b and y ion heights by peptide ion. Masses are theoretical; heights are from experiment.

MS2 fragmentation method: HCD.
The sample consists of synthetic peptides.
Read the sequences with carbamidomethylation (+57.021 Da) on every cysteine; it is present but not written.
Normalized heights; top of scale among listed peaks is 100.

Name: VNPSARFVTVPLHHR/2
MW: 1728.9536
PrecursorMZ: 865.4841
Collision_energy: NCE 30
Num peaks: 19
175.119 100 y1
214.119 9 b2
312.178 26 y2
449.237 12 y3
625.342 15 b6
659.374 55 y5
666.886 10 y11++
758.442 17 y6
758.928 35 y13++
778.428 17 b14++
815.950 12 y14++
859.490 24 y7
958.558 17 y8
1071.595 33 b10
1105.626 33 y9
1281.731 26 b12
1418.790 37 b13
1419.797 14 y12
1555.849 55 b14

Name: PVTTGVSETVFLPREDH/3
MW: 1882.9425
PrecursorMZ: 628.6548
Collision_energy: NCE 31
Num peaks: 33
156.077 69 y1
197.128 60 b2
271.104 8 y2
298.176 22 b3
327.154 9 y5++
383.696 7 y6++
399.224 3 b4
456.245 5 b5
457.230 13 y7++
506.764 5 y8++
555.314 14 b6
556.247 3 y4
621.809 4 y10++
642.346 4 b7
653.300 100 y5
665.325 14 y11++
714.859 3 y12++
743.370 12 y13++
766.384 36 y6
771.388 7 b8
793.894 10 y14++
807.430 2 b15++
844.418 21 y15++
872.436 8 b9
893.952 4 y16++
913.453 70 y7
971.504 3 b10
1012.521 19 y8
1113.569 17 y9
1118.573 2 b11
1242.611 6 y10
1329.643 18 y11
1485.733 3 y13

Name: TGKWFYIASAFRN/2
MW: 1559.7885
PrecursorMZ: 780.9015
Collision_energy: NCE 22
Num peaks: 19
133.061 16 y1
287.171 66 b3
289.162 17 y2
436.230 15 y3
473.251 79 b4
507.267 22 y4
594.299 55 y5
620.319 56 b5
665.337 78 y6
701.867 59 y11++
714.875 88 b12++
778.421 67 y7
783.382 44 b6
896.466 50 b7
941.484 95 y8
967.504 25 b8
1054.536 13 b9
1088.552 97 y9
1274.632 100 y10

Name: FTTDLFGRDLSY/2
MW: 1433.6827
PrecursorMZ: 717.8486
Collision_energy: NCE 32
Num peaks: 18
182.081 27 y1
249.123 30 b2
269.113 27 y2
465.198 17 b4
527.254 3 b9++
543.267 1 y9++
578.282 4 b5
653.325 5 y5
710.347 63 y6
857.415 100 y7
938.473 3 b8
970.499 46 y8
1053.500 24 b9
1085.526 40 y9
1166.584 12 b10
1186.574 68 y10
1253.616 7 b11
1287.622 14 y11

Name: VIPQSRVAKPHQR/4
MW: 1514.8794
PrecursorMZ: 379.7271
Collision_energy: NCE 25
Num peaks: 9
213.160 4 b2
269.148 6 y4++
402.899 1 y10+++
435.250 100 y11+++
440.236 2 y3
472.944 1 y12+++
537.289 7 y4
539.815 4 y9++
603.844 7 y10++

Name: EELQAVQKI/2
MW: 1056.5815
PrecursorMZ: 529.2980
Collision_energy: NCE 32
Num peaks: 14
132.102 24 y1
259.092 73 b2
260.197 100 y2
343.713 5 y6++
372.177 9 b3
388.255 33 y3
400.255 4 y7++
487.324 35 y4
500.235 3 b4
558.361 91 y5
571.272 9 b5
686.420 43 y6
799.504 43 y7
928.546 4 y8

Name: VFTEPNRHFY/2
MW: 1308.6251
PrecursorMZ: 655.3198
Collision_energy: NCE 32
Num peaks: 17
182.081 25 y1
247.144 31 b2
329.150 16 y2
348.192 9 b3
417.206 16 y6++
481.728 5 y7++
491.249 10 b8++
532.251 11 y8++
564.783 5 b9++
605.786 14 y9++
736.353 9 y5
833.405 100 y6
844.431 10 b7
962.448 23 y7
981.490 18 b8
1063.496 71 y8
1210.564 11 y9

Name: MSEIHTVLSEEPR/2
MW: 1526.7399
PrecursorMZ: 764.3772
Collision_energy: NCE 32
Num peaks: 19
175.119 21 y1
219.080 9 b2
272.172 79 y2
348.122 34 b3
401.214 11 y3
461.206 4 b4
534.278 35 y9++
590.820 9 y10++
598.265 17 b5
617.289 26 y5
698.857 9 y12++
699.313 13 b6
730.373 46 y6
798.381 10 b7
829.441 51 y7
930.489 100 y8
1067.548 76 y9
1180.632 9 y10
1256.583 5 b11

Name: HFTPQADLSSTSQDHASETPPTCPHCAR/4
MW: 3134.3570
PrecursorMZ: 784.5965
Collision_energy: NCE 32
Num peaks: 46
175.119 10 y1
246.156 3 y2
272.126 9 y4++
285.135 73 b2
306.150 5 b5++
320.653 21 y5++
341.669 2 b6++
386.182 32 b3
399.182 3 b7++
400.668 5 y6++
406.187 10 y3
455.725 3 b8++
499.241 3 b9++
499.718 14 y8++
543.246 9 y4
548.245 100 y9++
579.247 3 y15+++
598.769 4 y10++
611.294 12 b5
640.298 74 y5
682.331 3 b6
706.806 9 y12++
713.637 3 y19+++
780.343 30 y21+++
797.358 30 b7
800.329 25 y6
810.854 10 y14++
826.869 3 b15++
862.387 9 b16++
901.377 21 y7
910.442 9 b8
917.401 24 y25+++
951.084 9 y26+++
970.424 18 b18++
975.913 14 y17++
998.430 49 y8
1020.948 36 b19++
1026.437 9 y18++
1069.953 11 y19++
1095.482 47 y9
1113.469 24 y20++
1170.011 4 y21++
1196.530 8 y10
1227.524 9 y22++
1263.043 18 y23++
1412.604 5 y12

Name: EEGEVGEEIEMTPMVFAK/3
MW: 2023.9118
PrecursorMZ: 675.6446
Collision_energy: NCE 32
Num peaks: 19
147.113 30 y1
183.113 9 y3++
218.150 17 y2
259.092 38 b2
316.114 100 b3
346.694 6 y6++
365.218 32 y3
445.157 19 b4
464.287 17 y4
544.225 11 b5
595.327 11 y5
601.246 9 b6
692.380 28 y6
730.289 9 b7
793.428 6 y7
859.332 13 b8
924.468 4 y8
972.416 2 b9
1053.511 9 y9